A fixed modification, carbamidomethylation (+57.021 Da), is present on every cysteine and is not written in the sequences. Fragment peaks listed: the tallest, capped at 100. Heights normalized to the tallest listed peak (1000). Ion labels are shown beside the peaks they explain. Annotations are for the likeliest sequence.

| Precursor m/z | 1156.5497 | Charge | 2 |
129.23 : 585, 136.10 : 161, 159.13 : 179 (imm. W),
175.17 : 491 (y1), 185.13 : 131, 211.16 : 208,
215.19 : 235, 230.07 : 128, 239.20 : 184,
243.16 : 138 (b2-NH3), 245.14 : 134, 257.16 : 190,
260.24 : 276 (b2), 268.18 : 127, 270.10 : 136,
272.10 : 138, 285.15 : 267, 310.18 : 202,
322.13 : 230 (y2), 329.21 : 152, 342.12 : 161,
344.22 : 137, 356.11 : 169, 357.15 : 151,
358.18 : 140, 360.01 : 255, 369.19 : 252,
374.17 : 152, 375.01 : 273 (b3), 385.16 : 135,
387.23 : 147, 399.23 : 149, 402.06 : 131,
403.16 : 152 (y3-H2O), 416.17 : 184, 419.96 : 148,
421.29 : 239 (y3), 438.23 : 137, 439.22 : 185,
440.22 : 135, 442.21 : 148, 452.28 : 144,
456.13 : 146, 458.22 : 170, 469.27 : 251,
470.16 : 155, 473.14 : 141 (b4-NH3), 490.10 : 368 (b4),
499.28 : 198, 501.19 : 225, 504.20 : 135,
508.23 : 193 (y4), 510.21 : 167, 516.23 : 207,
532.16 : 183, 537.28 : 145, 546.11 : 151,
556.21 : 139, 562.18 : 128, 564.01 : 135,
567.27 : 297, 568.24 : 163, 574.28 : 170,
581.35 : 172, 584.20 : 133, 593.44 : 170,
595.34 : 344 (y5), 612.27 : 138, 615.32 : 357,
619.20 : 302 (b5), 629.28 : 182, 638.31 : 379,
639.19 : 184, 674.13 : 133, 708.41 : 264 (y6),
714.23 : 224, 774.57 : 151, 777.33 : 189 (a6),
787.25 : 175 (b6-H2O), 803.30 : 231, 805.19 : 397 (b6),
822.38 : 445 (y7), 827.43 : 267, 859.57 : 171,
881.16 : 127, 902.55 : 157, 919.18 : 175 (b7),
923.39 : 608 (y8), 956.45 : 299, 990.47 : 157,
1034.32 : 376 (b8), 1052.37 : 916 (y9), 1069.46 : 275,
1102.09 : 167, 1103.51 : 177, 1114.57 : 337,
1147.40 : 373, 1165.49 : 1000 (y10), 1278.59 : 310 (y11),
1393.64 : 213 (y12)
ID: MKDDEWNDIIETNLSSVFR (0.50) or MKDDEWNDILETNLSSVFR (0.50)
I/L variants: identical fragment masses.
Measured neutral mass: 2311.085 Da

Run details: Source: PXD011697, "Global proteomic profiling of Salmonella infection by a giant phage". The sample was prepared from Salmonella phage SPN3US. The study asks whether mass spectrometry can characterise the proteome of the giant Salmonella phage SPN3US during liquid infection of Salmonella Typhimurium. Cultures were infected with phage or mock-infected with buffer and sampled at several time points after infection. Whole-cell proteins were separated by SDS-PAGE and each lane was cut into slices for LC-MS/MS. Sample conditions: material: cells; medium: M9CA medium with glucose. The protease used was trypsin. Measurements were performed with Orbitrap Fusion Lumos as the instrument. Fragments were measured at unit resolution, so match them within 0.5 m/z.